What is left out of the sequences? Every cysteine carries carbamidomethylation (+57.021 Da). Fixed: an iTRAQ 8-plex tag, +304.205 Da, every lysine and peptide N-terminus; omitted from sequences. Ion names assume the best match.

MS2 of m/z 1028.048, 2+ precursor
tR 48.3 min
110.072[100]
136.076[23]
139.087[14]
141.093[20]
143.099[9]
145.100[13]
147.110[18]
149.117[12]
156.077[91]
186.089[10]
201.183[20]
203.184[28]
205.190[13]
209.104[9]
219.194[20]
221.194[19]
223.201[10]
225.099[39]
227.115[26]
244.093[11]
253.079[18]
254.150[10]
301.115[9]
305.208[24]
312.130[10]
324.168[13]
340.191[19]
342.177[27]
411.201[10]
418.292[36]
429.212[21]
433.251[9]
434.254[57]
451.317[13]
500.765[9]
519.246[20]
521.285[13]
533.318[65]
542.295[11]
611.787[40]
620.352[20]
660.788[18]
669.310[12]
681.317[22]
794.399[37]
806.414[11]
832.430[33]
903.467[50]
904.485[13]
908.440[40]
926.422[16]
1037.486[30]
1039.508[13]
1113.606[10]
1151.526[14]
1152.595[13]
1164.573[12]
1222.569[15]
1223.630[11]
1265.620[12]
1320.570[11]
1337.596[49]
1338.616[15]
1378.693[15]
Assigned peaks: H immonium = 110.072 | cleaved tag = 305.208 | internal-SHS = 312.130 | y3-H2O = 324.168 | y3 = 342.177 | y4-H2O = 411.201 | b1 = 418.292 | y4 = 429.212 | b2 = 533.318 | y5 = 542.295 | b3 = 620.352 | b5 = 832.430 | b6 = 903.467 | b8 = 1113.606
Putative peptide: IDSPDAPLEGTIISHSV
Confidence in the match: confident
Mods: only the fixed ones; Explained intensity: 30%; Cleavages seen: 9 of 16; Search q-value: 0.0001; Measured neutral mass: 2054.081 Da; Peptide ends: one end was not made by the enzyme

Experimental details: The specimen is from Penaeus vannamei. The sample was digested using trypsin. Source instrument: Q Exactive HF.